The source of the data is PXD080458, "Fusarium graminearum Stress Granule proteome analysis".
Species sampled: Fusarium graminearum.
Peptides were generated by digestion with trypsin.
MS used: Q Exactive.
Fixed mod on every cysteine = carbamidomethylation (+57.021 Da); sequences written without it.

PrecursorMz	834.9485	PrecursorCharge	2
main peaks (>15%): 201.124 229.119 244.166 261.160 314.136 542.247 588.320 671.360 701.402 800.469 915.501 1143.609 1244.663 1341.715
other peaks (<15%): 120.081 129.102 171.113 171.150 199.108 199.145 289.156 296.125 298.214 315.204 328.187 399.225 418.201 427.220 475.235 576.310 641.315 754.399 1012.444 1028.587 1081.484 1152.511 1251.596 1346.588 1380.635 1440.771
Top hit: VEVPTDIDVILCAPK
Reliability: 0.99
Could also be: nothing close
Modified residues: only the fixed ones
Elemental formula: C74H125N17O24S
Calculated mass: 1667.8804 Da
Mass error: +1.2 ppm
Explained intensity: 81%
Backbone bonds with an ion: 12 of 14
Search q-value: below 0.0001
Protein match: Ketol-acid reductoisomerase, mitochondrial (FUG_LOCUS35183, A0A4E9E472)
Position in protein: 206-220
Neutral mass: 1667.882 Da
Order not shown by the fragments: V1-E2, P14-K15
Peak labels:
244.17  y2
315.20  y3
475.24  y4
588.32  y5
701.40  y6
800.47  y7
915.50  y8
1028.59  y9
1143.61  y10
1244.66  y11
1341.72  y12
671.36  y12²⁺
1440.77  y13
229.12  b2
328.19  b3
641.32  b6
754.40  b7
129.10  y1-H2O
201.12  a2
171.11  internal PT-CO
199.11  internal PT
296.13  internal PTD-H2O
314.14  internal PTD
427.22  internal EVPT
542.25  internal PTDID